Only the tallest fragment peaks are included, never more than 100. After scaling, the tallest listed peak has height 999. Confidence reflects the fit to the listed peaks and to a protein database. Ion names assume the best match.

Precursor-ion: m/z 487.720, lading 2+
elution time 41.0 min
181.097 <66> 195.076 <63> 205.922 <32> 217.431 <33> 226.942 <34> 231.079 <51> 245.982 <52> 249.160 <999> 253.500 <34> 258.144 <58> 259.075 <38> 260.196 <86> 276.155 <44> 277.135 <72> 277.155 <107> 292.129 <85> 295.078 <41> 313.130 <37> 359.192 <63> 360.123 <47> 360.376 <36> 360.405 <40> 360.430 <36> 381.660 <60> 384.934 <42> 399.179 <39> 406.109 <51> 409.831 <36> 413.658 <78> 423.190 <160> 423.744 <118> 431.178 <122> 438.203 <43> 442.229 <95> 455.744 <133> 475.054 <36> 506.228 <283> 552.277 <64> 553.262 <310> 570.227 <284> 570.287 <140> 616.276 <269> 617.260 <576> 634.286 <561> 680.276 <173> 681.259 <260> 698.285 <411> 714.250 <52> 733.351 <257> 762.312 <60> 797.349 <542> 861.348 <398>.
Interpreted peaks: y2+ +EK 276.155; y3+ +M[+15.9949] 423.190; y4+ +M[+15.9949] 570.227; y5+ +Q 698.285; y6+ +Y 861.348; y6++ 431.178; b2+ +LY 277.155; y2-H2O+ 258.144; y3-CH4SO+ 359.192; y4-CH4SO+ 506.228; y5-CH4SO+ 634.286; y5-H2O+ 680.276; y5-NH3+ 681.259; y6-CH4SO+ 797.349; y6-CH4SO++ 399.179; a2+ 249.160
Candidates, best first: {"LYQM[+15.9949]M[+15.9949]EK": "99%"}
Mods: oxidation on M4 and oxidation on M5
Molecular formula: C41H67N9O14S2
Share of listed intensity explained: 58%
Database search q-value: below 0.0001
Protein: Adenosylhomocysteinase (ahcY, Q8KEG8)
Position in protein: 204-210
Species: Chlorobaculum tepidum
Order taken from the database: E6-K7

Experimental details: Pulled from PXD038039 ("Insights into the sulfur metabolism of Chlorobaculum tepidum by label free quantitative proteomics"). Taxon: Chlorobaculum tepidum TLS. Sample conditions: material: whole cell lysate; time: 40 hours post incubation. Proteolysis: trypsin. Fragmentation mode: HCD.